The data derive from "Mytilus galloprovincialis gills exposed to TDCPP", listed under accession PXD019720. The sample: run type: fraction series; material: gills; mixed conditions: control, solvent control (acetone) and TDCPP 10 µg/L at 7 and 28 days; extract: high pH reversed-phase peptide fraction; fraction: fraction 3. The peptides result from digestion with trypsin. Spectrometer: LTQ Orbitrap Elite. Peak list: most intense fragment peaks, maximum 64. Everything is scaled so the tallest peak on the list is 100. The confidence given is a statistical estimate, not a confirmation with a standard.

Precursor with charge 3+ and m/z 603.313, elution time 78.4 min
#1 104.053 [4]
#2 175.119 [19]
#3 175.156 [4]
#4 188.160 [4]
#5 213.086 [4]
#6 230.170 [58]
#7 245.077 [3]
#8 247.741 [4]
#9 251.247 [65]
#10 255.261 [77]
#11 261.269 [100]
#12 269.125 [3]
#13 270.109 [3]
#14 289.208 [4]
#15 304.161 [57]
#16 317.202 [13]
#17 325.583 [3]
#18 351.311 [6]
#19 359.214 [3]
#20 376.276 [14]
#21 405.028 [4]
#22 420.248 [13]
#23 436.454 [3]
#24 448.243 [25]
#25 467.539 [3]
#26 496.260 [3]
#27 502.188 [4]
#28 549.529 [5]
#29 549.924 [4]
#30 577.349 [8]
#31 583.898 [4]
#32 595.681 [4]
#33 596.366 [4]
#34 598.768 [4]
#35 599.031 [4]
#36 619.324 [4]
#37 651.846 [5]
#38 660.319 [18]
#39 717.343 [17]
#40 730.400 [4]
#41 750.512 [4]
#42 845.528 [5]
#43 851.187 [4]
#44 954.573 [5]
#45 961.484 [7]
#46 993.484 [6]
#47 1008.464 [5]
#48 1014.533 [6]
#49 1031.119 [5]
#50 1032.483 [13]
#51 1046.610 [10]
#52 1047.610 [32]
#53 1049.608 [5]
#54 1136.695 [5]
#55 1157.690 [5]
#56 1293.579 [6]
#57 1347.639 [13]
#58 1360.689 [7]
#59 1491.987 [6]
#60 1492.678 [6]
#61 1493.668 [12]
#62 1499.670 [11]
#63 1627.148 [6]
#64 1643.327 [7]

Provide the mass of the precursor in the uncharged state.
That works out to 1806.917 Da: (m/z − 1.00728) × 3.

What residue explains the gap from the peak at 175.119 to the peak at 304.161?
The residue matching the gap of 129.042 is glutamate (E), residue mass 129.043.

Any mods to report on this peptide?
Yes, the peptide is modified: a TMT 6/10/11-plex tag on the N-terminus and a TMT 6/10/11-plex tag on K9.

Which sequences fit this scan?
[TMT6plex]-SMPDGISDK[TMT6plex]DER 99%

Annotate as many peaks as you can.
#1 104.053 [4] M immonium
#2 175.119 [19] y1
#3 175.156 [4] ?
#4 188.160 [4] ?
#5 213.086 [4] ?
#6 230.170 [58] intact tag
#7 245.077 [3] ?
#8 247.741 [4] ?
#9 251.247 [65] ?
#10 255.261 [77] ?
#11 261.269 [100] ?
#12 269.125 [3] ?
#13 270.109 [3] internal-PDG
#14 289.208 [4] a1
#15 304.161 [57] y2
#16 317.202 [13] b1
#17 325.583 [3] ?
#18 351.311 [6] ?
#19 359.214 [3] ?
#20 376.276 [14] ?
#21 405.028 [4] ?
#22 420.248 [13] a2
#23 436.454 [3] ?
#24 448.243 [25] b2
#25 467.539 [3] ?
#26 496.260 [3] ?
#27 502.188 [4] ?
#28 549.529 [5] ?
#29 549.924 [4] ?
#30 577.349 [8] ?
#31 583.898 [4] ?
#32 595.681 [4] ?
#33 596.366 [4] ?
#34 598.768 [4] ?
#35 599.031 [4] ?
#36 619.324 [4] ?
#37 651.846 [5] ?
#38 660.319 [18] b4
#39 717.343 [17] b5
#40 730.400 [4] ?
#41 750.512 [4] ?
#42 845.528 [5] ?
#43 851.187 [4] ?
#44 954.573 [5] ?
#45 961.484 [7] y6-NH3
#46 993.484 [6] ?
#47 1008.464 [5] ?
#48 1014.533 [6] ?
#49 1031.119 [5] ?
#50 1032.483 [13] b8
#51 1046.610 [10] ?
#52 1047.610 [32] ?
#53 1049.608 [5] ?
#54 1136.695 [5] ?
#55 1157.690 [5] ?
#56 1293.579 [6] ?
#57 1347.639 [13] ?
#58 1360.689 [7] y10
#59 1491.987 [6] ?
#60 1492.678 [6] ?
#61 1493.668 [12] ?
#62 1499.670 [11] ?
#63 1627.148 [6] ?
#64 1643.327 [7] ?

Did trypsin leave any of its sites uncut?
The chain stayed uncut after K9, which makes 1.